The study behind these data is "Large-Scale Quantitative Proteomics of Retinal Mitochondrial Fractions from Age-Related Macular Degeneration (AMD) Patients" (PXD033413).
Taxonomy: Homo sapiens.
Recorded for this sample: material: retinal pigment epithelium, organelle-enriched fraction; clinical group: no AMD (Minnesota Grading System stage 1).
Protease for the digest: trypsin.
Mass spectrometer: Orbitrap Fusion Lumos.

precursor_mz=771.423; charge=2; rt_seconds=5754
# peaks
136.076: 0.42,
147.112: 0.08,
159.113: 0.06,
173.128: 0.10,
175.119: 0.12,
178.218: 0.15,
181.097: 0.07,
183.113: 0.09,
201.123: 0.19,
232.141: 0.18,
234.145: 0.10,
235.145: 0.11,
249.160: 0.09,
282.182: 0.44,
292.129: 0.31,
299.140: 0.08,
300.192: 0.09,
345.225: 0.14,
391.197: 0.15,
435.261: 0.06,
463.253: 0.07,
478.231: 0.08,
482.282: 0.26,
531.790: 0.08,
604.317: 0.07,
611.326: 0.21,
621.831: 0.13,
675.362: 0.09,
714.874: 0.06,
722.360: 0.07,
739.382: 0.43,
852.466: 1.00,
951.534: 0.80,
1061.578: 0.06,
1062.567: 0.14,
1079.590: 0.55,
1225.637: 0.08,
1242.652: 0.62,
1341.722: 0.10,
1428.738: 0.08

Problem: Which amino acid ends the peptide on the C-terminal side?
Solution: That is arginine (R).

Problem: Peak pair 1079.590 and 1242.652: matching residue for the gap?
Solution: The step is 163.062; tyrosine (Y) has residue mass 163.063 and matches it.

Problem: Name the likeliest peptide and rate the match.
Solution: ISVYQVLQEHLGR 99%

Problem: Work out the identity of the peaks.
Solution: y7 at 852.466, y8 at 951.534, y10 at 1242.652, y9 at 1079.590, b3-H2O at 282.182, y6 at 739.382, Y immonium at 136.076, int. YQ at 292.129, y4 at 482.282, y5 at 611.326, b2 at 201.123, y2 at 232.141, int. VYQ at 391.197, y3 at 345.225, y9-NH3 at 1062.567, y10++ at 621.831, y1 at 175.119, y11 at 1341.722, a2 at 173.128, b12-H2O++ at 675.362, b2-H2O at 183.113, b3 at 300.192, int. SVYQ at 478.231, y12 at 1428.738, y9-NH3++ at 531.790, y10-NH3 at 1225.637, y6-NH3 at 722.360, b4 at 463.253, a4 at 435.261, y12++ at 714.874, y9-H2O at 1061.578

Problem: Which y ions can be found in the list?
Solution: y1, y2, y3, y4, y5, y6, y7, y8, y9, y10, y11 and y12.

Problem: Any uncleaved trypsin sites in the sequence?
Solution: Missed sites: 0.

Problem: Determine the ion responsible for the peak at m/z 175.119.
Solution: m/z 175.119 is labelled y1, which refers to the last residue (R), charge 1+.